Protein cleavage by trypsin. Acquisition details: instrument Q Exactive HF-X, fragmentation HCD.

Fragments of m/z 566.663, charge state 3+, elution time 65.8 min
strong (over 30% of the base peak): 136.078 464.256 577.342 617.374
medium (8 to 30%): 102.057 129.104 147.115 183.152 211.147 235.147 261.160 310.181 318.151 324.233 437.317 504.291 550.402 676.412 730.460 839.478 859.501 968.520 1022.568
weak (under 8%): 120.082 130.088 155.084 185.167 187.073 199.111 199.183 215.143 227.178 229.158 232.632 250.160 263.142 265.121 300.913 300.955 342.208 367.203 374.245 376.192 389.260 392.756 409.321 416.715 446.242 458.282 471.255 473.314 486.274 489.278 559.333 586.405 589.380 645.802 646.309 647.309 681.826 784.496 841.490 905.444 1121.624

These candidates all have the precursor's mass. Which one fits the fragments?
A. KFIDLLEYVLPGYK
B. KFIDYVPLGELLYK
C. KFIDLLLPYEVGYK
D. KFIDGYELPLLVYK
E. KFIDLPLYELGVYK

Best fit: A
b and y ions with a match: 15 for A, 4 for B, 8 for C, 4 for D and 5 for E.

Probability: 0.99
Peak identities:
- imm(E), 102.06
- imm(F), 120.08
- y1-H2O, 129.10
- y1-NH3, 130.09
- imm(Y), 136.08
- y1, 147.12
- int PG, 155.08
- int LP-CO, 183.15
- int LL-CO, 199.18
- int LP, 211.15
- int LL, 227.18
- y4 2+, 232.63
- int YV-CO, 235.15
- int YV, 263.14
- y2, 310.18
- int PGY, 318.15
- int IDL, 342.21
- y3, 367.20
- int FID, 376.19
- b3, 389.26
- y4, 464.26
- int DLLE, 471.26
- b4-H2O, 486.27
- int FIDL, 489.28
- b4, 504.29
- y5, 577.34
- a5, 589.38
- b5, 617.37
- y6, 676.41
- b6, 730.46
- y7, 839.48
- b7-H2O, 841.49
- b7, 859.50
- y8, 968.52
- b8, 1022.57